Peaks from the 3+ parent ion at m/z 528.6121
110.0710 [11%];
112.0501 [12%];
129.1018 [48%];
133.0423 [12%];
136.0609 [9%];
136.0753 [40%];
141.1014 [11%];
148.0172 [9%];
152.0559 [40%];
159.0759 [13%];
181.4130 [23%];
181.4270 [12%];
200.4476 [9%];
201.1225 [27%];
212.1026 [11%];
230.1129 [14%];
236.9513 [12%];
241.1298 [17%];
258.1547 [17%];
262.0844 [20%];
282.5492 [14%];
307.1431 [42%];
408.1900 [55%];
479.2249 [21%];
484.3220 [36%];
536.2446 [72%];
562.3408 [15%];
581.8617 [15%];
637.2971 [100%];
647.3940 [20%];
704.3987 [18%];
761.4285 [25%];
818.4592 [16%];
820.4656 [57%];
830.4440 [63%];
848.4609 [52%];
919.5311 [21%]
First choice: TRIIYGGSVTGATC(+57.02)K
Certainty: 0.99
Could also be: nothing close
Modified residues: carbamidomethylation on C14; Mass error: +0.5 ppm; Bond coverage: 11 of 14; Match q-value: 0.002; From protein: Triosephosphate isomerase (Tpi1, P17751); Location: 205-219; Species: Mus musculus; Neutral mass: 1582.814 Da; Specificity: one end was not made by the enzyme; Order taken from the database: T1-R2, C14-K15
Annotation:
| m/z | ion |
|---|---|
| 637.30 | y(6) |
| 536.24 | y(5) |
| 830.44 | b(8)-H2O |
| 820.47 | a(8) |
| 408.19 | y(3) |
| 848.46 | b(8) |
| 129.10 | y(1)-H2O |
| 307.14 | y(2) |
| 136.08 | Y immonium |
| 484.32 | b(4) |
| 201.12 | internal VT |
| 761.43 | b(7) |
| 479.22 | y(4) |
| 262.08 | internal TC(+57.02) |
| 647.39 | b(5) |
| 704.40 | b(6) |
| 241.13 | b(2)-NH3 |
| 258.15 | b(2) |
| 230.11 | internal TGA |
| 159.08 | internal TG |
| 133.04 | C(cam) immonium |
| 212.10 | internal TGA-H2O |

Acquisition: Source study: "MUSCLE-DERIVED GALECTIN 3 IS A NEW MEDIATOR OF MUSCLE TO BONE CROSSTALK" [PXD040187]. The sample was prepared from Mus musculus. Cell proteins acetone-precipitated, dissolved in urea, trypsin-digested, reduced with DTT, alkylated with IAA, C18 cleanup; C18 Hypersil Gold 90 min gradient; Q Exactive DDA top7, CID with ion-trap fragment spectra; spectral counting. Proteolytic enzyme: trypsin. Which instrument? Q Exactive.